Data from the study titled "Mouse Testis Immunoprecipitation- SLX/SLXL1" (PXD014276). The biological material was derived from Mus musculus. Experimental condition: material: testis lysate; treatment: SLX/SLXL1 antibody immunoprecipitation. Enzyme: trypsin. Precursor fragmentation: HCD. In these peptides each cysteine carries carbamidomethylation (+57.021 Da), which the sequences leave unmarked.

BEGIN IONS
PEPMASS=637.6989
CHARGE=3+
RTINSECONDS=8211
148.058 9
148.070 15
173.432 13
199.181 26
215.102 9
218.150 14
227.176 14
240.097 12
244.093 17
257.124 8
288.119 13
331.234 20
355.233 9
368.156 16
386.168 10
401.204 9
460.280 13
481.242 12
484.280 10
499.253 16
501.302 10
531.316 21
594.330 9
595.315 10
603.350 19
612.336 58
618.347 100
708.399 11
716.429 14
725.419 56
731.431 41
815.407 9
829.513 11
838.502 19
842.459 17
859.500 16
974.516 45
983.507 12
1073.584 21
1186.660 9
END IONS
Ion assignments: y2+ (218.150); y3+ (331.234); y4+ (460.280); y5+ (531.316); y6+ (618.347); y7+ (731.431); y8+ (859.500); y9+ (974.516); y10+ (1073.584); y11+ (1186.660); b2+ (227.176); b4+ (484.280); b5+ (612.336); b6+ (725.419); b7+ (838.502); y8-NH3+ (842.459); b5-H2O+ (594.330); b5-NH3+ (595.315); b6-NH3+ (708.399); a2+ (199.181); internal VD (215.102); internal DQ (244.093); internal QQ (257.124); internal SAE (288.119); internal QLL (355.233); internal EQQ-H2O (368.156); internal EQQ (386.168); internal LSAE (401.204); internal IEQQ (499.253)
Proposed peptide: IIEQQLLVDQLSAELAK - very strong
PTMs: none; Mass error: +1.3 ppm; Bond coverage: 13 of 16; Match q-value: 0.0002; Taxon: Mus musculus; Measured neutral mass: 1910.075 Da; Order not shown by the fragments: E3-Q4, A16-K17